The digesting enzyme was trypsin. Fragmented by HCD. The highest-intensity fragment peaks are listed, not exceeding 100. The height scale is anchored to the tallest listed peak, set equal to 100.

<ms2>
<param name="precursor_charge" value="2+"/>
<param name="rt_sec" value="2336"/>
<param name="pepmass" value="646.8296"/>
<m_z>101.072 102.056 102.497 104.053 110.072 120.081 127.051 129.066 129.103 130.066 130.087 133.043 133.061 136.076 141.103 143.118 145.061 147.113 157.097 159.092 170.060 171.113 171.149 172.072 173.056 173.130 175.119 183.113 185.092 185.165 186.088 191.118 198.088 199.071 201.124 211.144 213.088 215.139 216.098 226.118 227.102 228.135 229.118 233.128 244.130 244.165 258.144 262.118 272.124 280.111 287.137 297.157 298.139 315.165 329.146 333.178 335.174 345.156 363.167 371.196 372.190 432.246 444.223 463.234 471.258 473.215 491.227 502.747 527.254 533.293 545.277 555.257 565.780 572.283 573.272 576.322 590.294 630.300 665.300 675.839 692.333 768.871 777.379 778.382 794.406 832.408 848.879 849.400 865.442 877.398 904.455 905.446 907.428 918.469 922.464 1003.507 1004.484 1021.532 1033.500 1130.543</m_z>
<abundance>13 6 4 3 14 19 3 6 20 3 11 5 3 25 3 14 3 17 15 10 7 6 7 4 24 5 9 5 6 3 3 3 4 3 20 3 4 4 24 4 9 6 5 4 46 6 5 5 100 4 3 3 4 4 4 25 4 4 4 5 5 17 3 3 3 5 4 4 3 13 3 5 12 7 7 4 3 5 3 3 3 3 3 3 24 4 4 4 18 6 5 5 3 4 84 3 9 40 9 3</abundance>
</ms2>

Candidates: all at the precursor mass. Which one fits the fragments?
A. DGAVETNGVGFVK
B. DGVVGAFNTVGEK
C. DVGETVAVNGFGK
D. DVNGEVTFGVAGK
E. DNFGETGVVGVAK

Choose B, DGVVGAFNTVGEK. Matched ions (b and y): 2 for A, 11 for B, 3 for C, 2 for D and 1 for E.

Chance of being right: 99%
Assignments: 101.07 -> internal-GA-CO | 102.06 -> E immonium | 120.08 -> F immonium | 129.07 -> internal-GA | 129.10 -> y1-H2O | 130.09 -> y1-NH3 | 145.06 -> a2 | 147.11 -> y1 | 157.10 -> internal-GV | 173.06 -> b2 | 173.13 -> internal-TV-CO | 183.11 -> internal-TV-H2O | 198.09 -> internal-NT-H2O | 201.12 -> internal-TV | 216.10 -> internal-NT | 228.14 -> internal-VGA | 244.13 -> a3 | 258.14 -> y2-H2O | 262.12 -> internal-FN | 272.12 -> b3 | 315.17 -> y3-H2O | 333.18 -> y3 | 345.16 -> internal-FNT-H2O | 363.17 -> internal-FNT | 371.20 -> b4 | 372.19 -> internal-NTVG | 432.25 -> y4 | 533.29 -> y5 | 777.38 -> y7-NH3 | 794.41 -> y7 | 865.44 -> y8 | 904.46 -> y9-H2O | 905.45 -> y9-NH3 | 922.46 -> y9 | 1021.53 -> y10